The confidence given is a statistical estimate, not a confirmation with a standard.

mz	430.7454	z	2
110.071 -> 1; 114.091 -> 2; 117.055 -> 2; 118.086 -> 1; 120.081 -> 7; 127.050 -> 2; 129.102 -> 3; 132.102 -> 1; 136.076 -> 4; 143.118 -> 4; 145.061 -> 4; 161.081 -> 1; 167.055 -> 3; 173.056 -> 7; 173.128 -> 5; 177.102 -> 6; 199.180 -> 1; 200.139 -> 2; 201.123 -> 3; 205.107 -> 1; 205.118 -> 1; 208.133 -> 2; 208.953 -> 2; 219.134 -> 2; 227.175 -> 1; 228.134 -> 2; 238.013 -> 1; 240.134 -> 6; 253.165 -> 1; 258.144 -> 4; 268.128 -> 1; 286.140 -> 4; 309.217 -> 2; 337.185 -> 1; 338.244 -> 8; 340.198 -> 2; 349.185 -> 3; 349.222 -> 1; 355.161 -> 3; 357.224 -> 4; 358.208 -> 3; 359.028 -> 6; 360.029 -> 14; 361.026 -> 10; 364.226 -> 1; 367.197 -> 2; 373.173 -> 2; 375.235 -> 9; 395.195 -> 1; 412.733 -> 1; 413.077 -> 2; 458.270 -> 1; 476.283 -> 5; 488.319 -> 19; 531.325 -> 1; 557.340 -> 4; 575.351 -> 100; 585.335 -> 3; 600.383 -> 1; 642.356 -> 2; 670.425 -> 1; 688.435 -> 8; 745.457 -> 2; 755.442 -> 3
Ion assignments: y1 +V at 118.086 | y2 +T at 219.134 | y3 +R at 375.235 | y4 +L at 488.319 | y5 +S at 575.351 | y6 +L at 688.435 | y7 +G at 745.457 | b2 +DG at 173.056 | b3 +L at 286.140 | b4 +S at 373.173 | b6 +LR at 642.356 | y2-H2O at 201.123 | y3-H2O at 357.224 | y3-NH3 at 358.208 | y5-H2O at 557.340 | y6-H2O at 670.425 | y7-H2O²⁺ at 364.226 | b3-H2O at 268.128 | b4-H2O at 355.161 | a2 at 145.061 | a3 at 258.144 | int. SLRT at 458.270
Likeliest peptide: DGLSLRTV
Match confidence: 99%
Mods: none | Matched intensity: 59% | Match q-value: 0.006 | From protein: Cell cycle checkpoint control protein RAD9A (RAD9A, Q99638) | Taxon: Homo sapiens | Precursor neutral mass: 859.476 Da | Residues the ladder does not order: none

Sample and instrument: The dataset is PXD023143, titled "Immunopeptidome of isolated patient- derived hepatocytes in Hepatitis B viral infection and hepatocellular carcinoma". The sample originates from Homo sapiens. The sample: extract: HLA-I bound peptides (immunoprecipitation). The peptides were not produced by a protease digestion step. Fragmentation was carried out by HCD, with Orbitrap Fusion Lumos as the instrument.